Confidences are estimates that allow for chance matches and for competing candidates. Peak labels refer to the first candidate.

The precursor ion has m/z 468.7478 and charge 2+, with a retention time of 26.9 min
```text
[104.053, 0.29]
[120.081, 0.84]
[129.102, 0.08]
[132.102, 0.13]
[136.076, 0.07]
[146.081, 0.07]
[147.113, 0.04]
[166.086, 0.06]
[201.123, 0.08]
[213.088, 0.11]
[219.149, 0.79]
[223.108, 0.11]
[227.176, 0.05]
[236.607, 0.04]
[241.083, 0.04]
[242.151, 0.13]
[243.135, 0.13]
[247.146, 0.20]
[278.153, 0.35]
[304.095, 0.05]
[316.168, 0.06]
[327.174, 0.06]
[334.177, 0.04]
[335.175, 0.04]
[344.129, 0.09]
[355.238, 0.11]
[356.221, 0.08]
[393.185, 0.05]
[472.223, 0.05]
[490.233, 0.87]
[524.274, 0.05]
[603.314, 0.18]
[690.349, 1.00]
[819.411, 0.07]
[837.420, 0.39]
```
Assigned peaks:
imm. M 104.053
imm. F 120.081
y1-H2O 129.102
y1 147.113
internal-SL 201.123
internal-PD 213.088
a2 219.149
b2 247.146
y2 278.153
b3-H2O 316.168
b3 334.177
internal-PDM 344.129
y3 393.185
y4-H2O 472.223
y4 490.233
y5 603.314
y6 690.349
y7-H2O 819.411
y7 837.420
Proposed peptides:
* VFSLPDMK (confident, 99%)
Mods: none | Bond coverage: 7 of 7 | From protein: sulfate adenylyltransferase (SAMN02745219_03055, A0A1M6L4S9) | Precursor neutral mass: 935.481 Da | Termini: one end was not made by the enzyme | Stretches of unproven order: none

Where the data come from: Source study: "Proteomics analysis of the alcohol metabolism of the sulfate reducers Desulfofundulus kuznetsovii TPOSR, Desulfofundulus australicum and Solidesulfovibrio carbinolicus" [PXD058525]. The sample: organism: Desulfofundulus kuznetsovii; strain: TPOSR; material: cells; genotype: wild type; treatment: electron donor: butanol; dose: 5 mM; medium: sulfate basal medium with cobalt and vitamin B12; time: mid-exponential phase; setting: 55 °C. Digested with trypsin. These are HCD spectra acquired on Orbitrap Exploris 480.